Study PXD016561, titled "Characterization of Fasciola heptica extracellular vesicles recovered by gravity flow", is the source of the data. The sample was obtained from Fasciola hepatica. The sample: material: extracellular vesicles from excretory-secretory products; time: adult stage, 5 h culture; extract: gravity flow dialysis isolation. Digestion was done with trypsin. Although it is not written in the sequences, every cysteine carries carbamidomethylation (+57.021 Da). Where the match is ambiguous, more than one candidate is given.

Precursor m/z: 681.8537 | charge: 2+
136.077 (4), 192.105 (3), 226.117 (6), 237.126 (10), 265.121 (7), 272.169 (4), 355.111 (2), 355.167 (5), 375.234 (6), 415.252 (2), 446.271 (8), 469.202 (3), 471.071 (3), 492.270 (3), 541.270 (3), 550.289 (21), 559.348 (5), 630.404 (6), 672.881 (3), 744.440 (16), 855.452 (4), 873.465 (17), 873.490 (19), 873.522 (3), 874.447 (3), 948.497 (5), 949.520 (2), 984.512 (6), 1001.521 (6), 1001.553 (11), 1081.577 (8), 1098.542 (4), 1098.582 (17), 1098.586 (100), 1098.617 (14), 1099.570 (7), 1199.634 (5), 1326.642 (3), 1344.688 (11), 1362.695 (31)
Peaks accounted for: 375.234 y3 +TVR, 446.271 y4 +A, 559.348 y5 +L, 630.404 y6 +A, 744.440 y7 +N, 873.490 y8 +E, 1001.553 y9 +Q, 1098.586 y10 +P, 1199.634 y11 +T, 265.121 b2 +YT, 855.452 y8-H2O, 984.512 y9-NH3, 492.270 y9-H2O^2+, 1081.577 y10-NH3, 237.126 a2, 1362.695 prec, 226.117 int(PQ), 469.202 int(PQEN), 136.077 imm(Y)
Rank 1: YTPQENALATVR
Chance of being right: 99%
Modified residues: none
Calculated mass: 1361.6939 Da
Matched intensity: 65%
Bonds covered: 9 of 11
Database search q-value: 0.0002
From protein: Fructose-bisphosphate aldolase (D915_006642, A0A2H1C7F2)
Residues: 244-255
Species: Fasciola hepatica
Measured neutral mass: 1361.693 Da
Order not fixed by the main ion series: T10-R12